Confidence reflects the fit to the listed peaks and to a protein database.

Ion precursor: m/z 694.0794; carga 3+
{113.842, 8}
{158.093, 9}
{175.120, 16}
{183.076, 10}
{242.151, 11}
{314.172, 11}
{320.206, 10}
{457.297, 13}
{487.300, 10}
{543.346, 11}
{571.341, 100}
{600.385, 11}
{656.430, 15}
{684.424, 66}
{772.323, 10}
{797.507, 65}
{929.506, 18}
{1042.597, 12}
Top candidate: [TMT6plex]-LNNIIIQLEAELAQLR
Certainty: confident, 99%
Mods: a TMT 6/10/11-plex tag on the N-terminus; Formula: C90[13C]4H163N24[15N]O27; Monoisotopic mass: 2079.2255 Da; Precursor mass error: -4.4 ppm; Matched intensity: 90%; Protein match: Keratin, type I cytoskeletal 18b (krt18b, Q6PHE4); Measured neutral mass: 2079.216 Da; Residues the ladder does not order: L1-N2, I6-Q7, E9-E11, A13-L15
Peaks accounted for:
* 158.093 = y1-NH3
* 175.120 = y1
* 242.151 = internal IQ
* 314.172 = internal LEA
* 457.297 = b2
* 487.300 = y4
* 543.346 = a3
* 571.341 = b3
* 600.385 = y5
* 656.430 = a4
* 684.424 = b4
* 797.507 = b5
* 929.506 = y8
* 1042.597 = y9

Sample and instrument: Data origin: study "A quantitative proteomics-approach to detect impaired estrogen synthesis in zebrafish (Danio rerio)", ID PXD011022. Species: Danio rerio. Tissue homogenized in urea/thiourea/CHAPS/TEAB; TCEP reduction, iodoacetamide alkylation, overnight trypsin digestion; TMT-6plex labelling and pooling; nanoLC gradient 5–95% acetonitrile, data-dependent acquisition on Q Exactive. Experimental condition: material: testis; time: 21 days exposure. The proteins were cleaved with trypsin. The experiment used Q Exactive as its mass spectrometer.